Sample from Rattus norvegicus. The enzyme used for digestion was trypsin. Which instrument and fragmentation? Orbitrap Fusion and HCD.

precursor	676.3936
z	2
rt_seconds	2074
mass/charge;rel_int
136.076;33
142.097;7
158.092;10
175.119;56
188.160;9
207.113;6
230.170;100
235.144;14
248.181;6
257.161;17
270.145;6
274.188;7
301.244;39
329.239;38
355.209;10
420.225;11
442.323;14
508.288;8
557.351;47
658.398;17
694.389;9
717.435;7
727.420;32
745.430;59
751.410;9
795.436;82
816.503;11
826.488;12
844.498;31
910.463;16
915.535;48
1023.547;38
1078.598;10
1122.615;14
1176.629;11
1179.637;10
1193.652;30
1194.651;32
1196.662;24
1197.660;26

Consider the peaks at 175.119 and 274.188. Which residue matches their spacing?
It works out to 99.069, which fits valine (V) (residue mass 99.068).

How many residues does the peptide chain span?
Residues: 10.

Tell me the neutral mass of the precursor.
Evaluating 2 × (m/z − 1.00728) gives 1350.773 Da.

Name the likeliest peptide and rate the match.
[TMT6plex]-VLDTSVAYVR
Probability correct: 99%

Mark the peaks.
136.076 -> Imm-Y, 158.092 -> y1-NH3, 175.119 -> y1, 230.170 -> cleaved tag, 257.161 -> y2-NH3, 274.188 -> y2, 301.244 -> a1, 329.239 -> b1, 420.225 -> y3-NH3, 442.323 -> b2, 508.288 -> y4, 557.351 -> b3, 658.398 -> b4, 694.389 -> y6, 717.435 -> a5, 727.420 -> b5-H2O, 745.430 -> b5, 795.436 -> y7, 816.503 -> a6, 826.488 -> b6-H2O, 844.498 -> b6, 910.463 -> y8, 915.535 -> b7, 1023.547 -> y9, 1078.598 -> b8

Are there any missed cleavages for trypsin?
Zero.

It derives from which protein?
Kinesin-like protein KIF1A (Kif1a, F1M4A4), residues 1364 to 1373 (shared; other genes: 2).

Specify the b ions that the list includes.
b1, b2, b3, b4, b5, b6, b7 and b8.